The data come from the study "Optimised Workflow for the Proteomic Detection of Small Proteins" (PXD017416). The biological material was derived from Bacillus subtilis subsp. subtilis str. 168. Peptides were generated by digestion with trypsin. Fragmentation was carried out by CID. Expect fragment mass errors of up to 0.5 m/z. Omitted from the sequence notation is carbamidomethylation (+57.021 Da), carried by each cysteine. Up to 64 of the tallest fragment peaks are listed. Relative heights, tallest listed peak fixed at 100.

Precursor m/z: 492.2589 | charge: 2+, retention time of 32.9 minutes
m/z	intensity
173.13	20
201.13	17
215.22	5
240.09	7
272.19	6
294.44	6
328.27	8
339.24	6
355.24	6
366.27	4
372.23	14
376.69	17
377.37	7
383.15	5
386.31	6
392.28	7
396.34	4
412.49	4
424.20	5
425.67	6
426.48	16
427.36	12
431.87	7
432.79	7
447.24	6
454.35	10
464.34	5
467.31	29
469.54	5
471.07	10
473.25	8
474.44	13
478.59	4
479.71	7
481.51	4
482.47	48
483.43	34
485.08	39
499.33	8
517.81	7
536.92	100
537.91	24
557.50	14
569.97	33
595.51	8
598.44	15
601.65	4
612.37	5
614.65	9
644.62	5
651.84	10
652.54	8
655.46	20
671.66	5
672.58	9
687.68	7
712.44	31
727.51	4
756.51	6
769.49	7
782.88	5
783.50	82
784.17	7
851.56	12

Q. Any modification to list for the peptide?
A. No, none.

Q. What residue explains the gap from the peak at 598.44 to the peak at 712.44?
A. Observed difference: 114.00. Matching residue: asparagine (N). Residue mass: 114.04.

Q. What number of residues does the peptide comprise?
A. It contains 9 residues.

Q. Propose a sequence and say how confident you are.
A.
* SLANIIDHT (0.99)

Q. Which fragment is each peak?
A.
mz,ion
372.23,y3
598.44,y5
712.44,y6
783.50,y7
392.28,y7(2+)
201.13,b2
272.19,b3
386.31,b4
499.33,b5
612.37,b6
727.51,b7
467.31,y4-H2O
595.51,b6-NH3
173.13,a2

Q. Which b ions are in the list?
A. b2, b3, b4, b5, b6 and b7.

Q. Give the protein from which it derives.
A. Deoxyribose-phosphate aldolase (deoC, P39121), residues 2 to 10.

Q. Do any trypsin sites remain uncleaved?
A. Count: 0.